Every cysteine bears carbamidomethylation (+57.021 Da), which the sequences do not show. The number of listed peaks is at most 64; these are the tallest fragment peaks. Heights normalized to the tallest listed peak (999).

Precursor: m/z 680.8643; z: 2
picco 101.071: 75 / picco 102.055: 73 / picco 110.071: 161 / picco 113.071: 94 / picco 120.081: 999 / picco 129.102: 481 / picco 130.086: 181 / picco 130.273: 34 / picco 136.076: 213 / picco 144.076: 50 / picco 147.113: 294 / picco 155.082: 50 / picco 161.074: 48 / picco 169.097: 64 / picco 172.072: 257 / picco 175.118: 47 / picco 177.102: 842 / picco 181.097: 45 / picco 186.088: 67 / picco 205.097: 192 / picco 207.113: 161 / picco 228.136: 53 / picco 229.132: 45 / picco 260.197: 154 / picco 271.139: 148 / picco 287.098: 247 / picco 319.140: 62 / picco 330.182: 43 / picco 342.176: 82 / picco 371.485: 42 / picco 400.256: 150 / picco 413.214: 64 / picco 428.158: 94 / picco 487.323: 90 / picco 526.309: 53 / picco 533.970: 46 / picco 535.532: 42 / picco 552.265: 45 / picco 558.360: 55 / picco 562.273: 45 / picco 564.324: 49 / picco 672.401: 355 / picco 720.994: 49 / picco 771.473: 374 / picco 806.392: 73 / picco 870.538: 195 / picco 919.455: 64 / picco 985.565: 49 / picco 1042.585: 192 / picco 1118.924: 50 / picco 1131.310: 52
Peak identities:
120.08	imm. F
129.10	y1-H2O
130.09	y1-NH3
144.08	NG-CO internal
147.11	y1
172.07	NG internal
177.10	a2
186.09	NA internal
205.10	b2
228.14	NI internal
260.20	y2
287.10	NGD internal
319.14	b3
413.21	NANI internal
487.32	y4
558.36	y5
672.40	y6
771.47	y7
870.54	y8
985.57	y9
1042.59	y10
Candidate: GFNGDVVNANIIK (high, 99%)
PTMs: none; Molecular formula: C60H97N17O19; Theoretical neutral mass: 1359.7147 Da; Precursor error: -0.5 ppm; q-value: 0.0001; Neutral mass: 1359.714 Da

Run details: Recorded for this sample: organism: Helicobacter pylori. The digesting enzyme was trypsin.